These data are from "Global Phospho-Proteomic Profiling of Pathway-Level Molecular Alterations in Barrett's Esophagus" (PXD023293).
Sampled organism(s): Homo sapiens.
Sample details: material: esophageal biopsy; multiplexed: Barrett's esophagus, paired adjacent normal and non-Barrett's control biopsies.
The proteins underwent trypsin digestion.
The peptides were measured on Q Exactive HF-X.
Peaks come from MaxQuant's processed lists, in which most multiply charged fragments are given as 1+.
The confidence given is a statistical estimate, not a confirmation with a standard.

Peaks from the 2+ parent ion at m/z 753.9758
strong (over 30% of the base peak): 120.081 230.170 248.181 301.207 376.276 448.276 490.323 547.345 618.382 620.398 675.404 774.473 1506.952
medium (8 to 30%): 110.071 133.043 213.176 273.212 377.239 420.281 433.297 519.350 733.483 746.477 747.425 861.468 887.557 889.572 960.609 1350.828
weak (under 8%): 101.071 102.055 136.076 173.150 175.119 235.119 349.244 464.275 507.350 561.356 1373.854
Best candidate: [+229.1629]-AFVAGVLPFK[+229.1629]
How sure: firm
Not ruled out: nothing close
Molecular formula: C69[13C]8H121N13[15N]2O15 | Theoretical neutral mass: 1505.9376 Da | Error: -0.3 ppm | Intensity explained: 68% | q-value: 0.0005 | Protein match: RNA 3'-terminal phosphate cyclase (RTCA, O00442) | Location: 196-205 | Precursor neutral mass: 1505.937 Da | Residues whose order the peaks leave open: P8-F9
Peak assignments:
376.28: y1
620.40: y3
733.48: y4
889.57: y6
960.61: y7
301.21: b1
448.28: b2
547.35: b3
618.38: b4
675.40: b5
774.47: b6
887.56: b7
273.21: a1
420.28: a2
519.35: a3
746.48: a6
1506.95: parent
120.08: imm(F)
230.17: cleaved tag